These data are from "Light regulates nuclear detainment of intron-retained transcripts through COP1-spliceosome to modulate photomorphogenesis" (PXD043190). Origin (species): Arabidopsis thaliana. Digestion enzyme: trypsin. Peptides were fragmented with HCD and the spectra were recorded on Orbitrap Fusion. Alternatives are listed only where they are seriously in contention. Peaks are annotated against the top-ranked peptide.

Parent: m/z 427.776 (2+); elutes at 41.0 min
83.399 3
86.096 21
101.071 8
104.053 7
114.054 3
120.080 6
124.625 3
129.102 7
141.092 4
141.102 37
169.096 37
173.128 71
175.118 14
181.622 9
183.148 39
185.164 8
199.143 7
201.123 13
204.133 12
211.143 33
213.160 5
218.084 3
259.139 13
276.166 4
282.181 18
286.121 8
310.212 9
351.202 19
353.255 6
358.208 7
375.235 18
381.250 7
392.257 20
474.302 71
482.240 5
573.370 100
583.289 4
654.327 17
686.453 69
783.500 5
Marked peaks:
ion	m/z
y1	175.12
y2	276.17
y3	375.24
y4	474.30
y5	573.37
y6	686.45
y7	783.50
y7++	392.26
b2	169.10
b3	282.18
b4	381.25
y2-NH3	259.14
y3-NH3	358.21
a2	141.10
a4	353.26
int(VT-CO)	173.13
int(PL-CO)	183.15
int(LV-CO)	185.16
int(VV)	199.14
int(VT)	201.12
int(PL)	211.14
int(LV)	213.16
int(PLV)	310.21
L/I immonium	86.10
Sequences that fit:
* APLVVVTR (0.99)
Modifications: none | Explained intensity: 84% | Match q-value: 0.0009 | Precursor neutral mass: 853.537 Da | Order taken from the database: none